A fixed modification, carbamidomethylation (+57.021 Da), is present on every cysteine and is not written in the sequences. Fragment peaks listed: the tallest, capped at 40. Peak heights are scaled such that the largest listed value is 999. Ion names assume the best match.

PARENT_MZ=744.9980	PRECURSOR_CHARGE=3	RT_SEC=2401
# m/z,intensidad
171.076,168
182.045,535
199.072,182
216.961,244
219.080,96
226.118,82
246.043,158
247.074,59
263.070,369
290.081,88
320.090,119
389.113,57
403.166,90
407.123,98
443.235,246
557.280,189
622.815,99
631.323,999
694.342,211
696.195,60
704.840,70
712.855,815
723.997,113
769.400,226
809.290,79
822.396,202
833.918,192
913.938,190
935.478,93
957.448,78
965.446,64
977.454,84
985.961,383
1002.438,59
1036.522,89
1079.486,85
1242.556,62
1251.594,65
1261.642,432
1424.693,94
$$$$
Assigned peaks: 443.24 = y4, 557.28 = y5, 694.34 = y6, 822.40 = y7, 935.48 = y8, 1036.52 = y9, 1261.64 = y11, 631.32 = y11++, 1424.69 = y12, 712.86 = y12++, 769.40 = y13++, 833.92 = y14++, 913.94 = y15++, 957.45 = y16++, 985.96 = y17++, 263.07 = b2, 320.09 = b3, 407.12 = b4, 696.20 = b6, 809.29 = b7, 622.82 = y11-NH3++, 977.45 = y17-NH3++, 199.07 = b2-CH4SO, 389.11 = b4-H2O, 226.12 = int(PQ), 290.08 = int(CE), 403.17 = int(CEI)
Assignment: DM[Oxidation]GSCEIYPQTIQHNPNGR
Confidence: 0.99
Runners-up: none
PTMs: oxidation on M2 | Explained intensity: 77% | Protein: Coatomer subunit beta' (COPB2, P35605) | Position in protein: 347-365 | Species: Bos taurus | Precursor neutral mass: 2231.972 Da | Order taken from the database: D1-M2, P9-Q10, P16-R19

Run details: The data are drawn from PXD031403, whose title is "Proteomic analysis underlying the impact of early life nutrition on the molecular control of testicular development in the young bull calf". Organism(s): Bos taurus. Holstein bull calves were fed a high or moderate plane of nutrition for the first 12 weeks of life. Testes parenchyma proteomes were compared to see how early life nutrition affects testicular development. Conditions of this sample: material: testes parenchyma. Digestion of the proteins employed trypsin. Instrument = Q Exactive; fragmentation = HCD.